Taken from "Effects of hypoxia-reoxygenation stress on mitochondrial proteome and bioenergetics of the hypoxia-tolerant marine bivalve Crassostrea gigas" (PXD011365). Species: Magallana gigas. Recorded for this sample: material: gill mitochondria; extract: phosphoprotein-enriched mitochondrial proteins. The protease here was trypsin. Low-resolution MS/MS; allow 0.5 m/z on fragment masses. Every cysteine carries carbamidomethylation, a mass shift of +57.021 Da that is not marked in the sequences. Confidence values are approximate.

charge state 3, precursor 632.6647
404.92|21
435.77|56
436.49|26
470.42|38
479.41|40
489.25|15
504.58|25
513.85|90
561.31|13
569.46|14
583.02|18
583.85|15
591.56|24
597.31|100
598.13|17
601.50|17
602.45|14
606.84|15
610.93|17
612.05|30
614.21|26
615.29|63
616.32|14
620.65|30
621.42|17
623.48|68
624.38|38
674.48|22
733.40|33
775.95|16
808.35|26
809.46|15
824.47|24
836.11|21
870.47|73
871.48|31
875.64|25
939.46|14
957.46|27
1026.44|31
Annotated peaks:
| m/z | ion |
|---|---|
| 513.85 | b9^2+ |
| 870.47 | y8 |
| 435.77 | y8^2+ |
| 479.41 | y9^2+ |
| 470.42 | b8^2+ |
| 871.48 | y8 M+1 |
| 1026.44 | b9 |
| 612.05 | b11^2+ |
| 957.46 | y9 |
| 808.35 | b7 |
| 875.64 | b16^2+ |
| 674.48 | y6 |
| 404.92 | b7^2+ |
| 601.50 | y11^2+ |
| 809.46 | b7 M+1 |
| 939.46 | b8 or y9-H2O |
Peptide call: AHVCVQLMSPVVNQSVK [90%]
Mods: only the fixed ones | Molecular formula: C81H138N24O24S2 | Calculated monoisotopic mass: 1894.9757 Da | Explained intensity: 46% | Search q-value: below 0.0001 | From protein: Nardilysin (A0A8W8J0G1) | Protein's organism: Magallana gigas | Precursor neutral mass: 1894.972 Da | Residues the ladder does not order: A1-Q6, P10-V11, V12-V16